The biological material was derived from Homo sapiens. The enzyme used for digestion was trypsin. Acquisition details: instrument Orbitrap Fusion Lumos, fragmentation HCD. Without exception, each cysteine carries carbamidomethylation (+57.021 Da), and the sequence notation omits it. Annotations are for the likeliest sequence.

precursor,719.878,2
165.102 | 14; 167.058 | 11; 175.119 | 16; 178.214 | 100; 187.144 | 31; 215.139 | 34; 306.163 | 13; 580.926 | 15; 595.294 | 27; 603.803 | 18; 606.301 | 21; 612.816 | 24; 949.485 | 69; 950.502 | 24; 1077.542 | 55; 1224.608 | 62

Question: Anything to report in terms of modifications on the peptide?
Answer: Yes. Present: a diglycine remnant of ubiquitin on K6.

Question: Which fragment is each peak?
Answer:
y1 +R	175.119
y2 +M	306.163
y5 +NSV	606.301
y7 +TK(gg)	949.485
y8 +Q	1077.542
y9 +F	1224.608
y9²⁺	612.816
b2 +TL	215.139
y9-H2O²⁺	603.803
a2	187.144

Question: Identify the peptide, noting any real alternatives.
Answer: TLFQTK(gg)NSVMR (confidence 99%)

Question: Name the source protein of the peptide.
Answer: CTP synthase 1 (CTPS1, P17812), residues 455 to 465.